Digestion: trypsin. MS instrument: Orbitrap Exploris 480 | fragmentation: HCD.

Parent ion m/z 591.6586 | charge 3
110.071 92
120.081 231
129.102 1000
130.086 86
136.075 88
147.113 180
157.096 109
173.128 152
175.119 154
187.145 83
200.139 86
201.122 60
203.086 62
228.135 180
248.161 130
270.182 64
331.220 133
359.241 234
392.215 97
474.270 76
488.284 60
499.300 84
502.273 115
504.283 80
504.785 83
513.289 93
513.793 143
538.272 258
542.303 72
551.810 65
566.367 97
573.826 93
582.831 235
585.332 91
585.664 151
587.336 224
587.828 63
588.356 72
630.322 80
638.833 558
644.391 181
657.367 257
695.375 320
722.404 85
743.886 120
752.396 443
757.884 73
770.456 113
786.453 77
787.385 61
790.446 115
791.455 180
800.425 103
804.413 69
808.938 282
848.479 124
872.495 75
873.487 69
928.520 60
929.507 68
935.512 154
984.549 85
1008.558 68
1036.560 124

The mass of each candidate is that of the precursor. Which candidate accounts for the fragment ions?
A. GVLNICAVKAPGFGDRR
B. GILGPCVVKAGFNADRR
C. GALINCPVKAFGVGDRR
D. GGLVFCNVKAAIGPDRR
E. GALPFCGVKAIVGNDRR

Option A: GVLNICAVKAPGFGDRR.

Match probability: 0.99
Ion assignments: 129.102 -> a2, 638.833 -> y12(2+), 752.396 -> y14(2+), 695.375 -> y13(2+), 808.938 -> y15(2+), 120.081 -> Imm-F, 228.135 -> int(LN), 175.119 -> y1, 331.220 -> y2, 743.886 -> y14-NH3(2+), 502.273 -> y9(2+), 157.096 -> b2, 800.425 -> y15-NH3(2+), 200.139 -> int(KA), 630.322 -> y12-NH3(2+), 804.413 -> y7, 551.810 -> y10(2+), 270.182 -> b3, 787.385 -> y7-NH3
Probably co-isolated: RFGVALFGSTK (2+), giving 147.113 -> y1, 248.161 -> y2, 392.215 -> y4, 644.391 -> b6, 791.455 -> b7, 848.479 -> b8, 935.512 -> b9, 1036.560 -> b10